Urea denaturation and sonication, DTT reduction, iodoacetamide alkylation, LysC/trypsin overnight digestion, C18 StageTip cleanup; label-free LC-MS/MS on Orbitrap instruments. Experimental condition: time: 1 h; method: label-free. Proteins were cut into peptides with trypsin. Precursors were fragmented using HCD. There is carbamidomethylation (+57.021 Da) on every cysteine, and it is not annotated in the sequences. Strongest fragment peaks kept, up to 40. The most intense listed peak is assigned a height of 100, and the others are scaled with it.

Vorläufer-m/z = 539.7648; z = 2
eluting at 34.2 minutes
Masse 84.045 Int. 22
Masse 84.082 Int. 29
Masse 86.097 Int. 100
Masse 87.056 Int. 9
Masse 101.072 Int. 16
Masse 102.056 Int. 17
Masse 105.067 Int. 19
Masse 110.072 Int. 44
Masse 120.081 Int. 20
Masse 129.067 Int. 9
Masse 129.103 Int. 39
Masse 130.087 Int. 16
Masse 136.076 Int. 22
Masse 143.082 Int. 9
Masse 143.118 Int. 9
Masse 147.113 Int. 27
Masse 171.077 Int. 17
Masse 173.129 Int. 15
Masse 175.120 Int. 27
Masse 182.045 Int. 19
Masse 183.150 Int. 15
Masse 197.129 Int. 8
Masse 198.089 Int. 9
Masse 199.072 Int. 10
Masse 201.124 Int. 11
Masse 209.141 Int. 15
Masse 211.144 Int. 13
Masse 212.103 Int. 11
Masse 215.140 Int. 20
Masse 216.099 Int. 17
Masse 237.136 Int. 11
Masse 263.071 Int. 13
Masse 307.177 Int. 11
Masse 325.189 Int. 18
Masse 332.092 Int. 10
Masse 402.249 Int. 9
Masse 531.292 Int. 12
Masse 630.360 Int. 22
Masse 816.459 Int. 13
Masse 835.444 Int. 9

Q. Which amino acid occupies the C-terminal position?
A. Residue: arginine (R).

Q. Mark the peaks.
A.
m/z 175.120: y1
m/z 402.249: y4
m/z 531.292: y5
m/z 630.360: y6
m/z 816.459: y8
m/z 263.071: b2
m/z 199.072: b2-CH4SO
m/z 332.092: b3-H2O
m/z 84.045: immonium E-H2O
m/z 86.097: immonium L/I
m/z 102.056: immonium E

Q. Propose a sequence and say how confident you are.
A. DM(ox)SVVEGGLR
Assignment confidence: 99%

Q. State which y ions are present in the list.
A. y1, y4, y5, y6 and y8.

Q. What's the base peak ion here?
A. The peak at m/z 86.097 is assigned to immonium L/I, which represents the immonium ion of leucine or isoleucine.

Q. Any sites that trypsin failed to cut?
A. There are none.

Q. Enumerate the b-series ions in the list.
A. b2.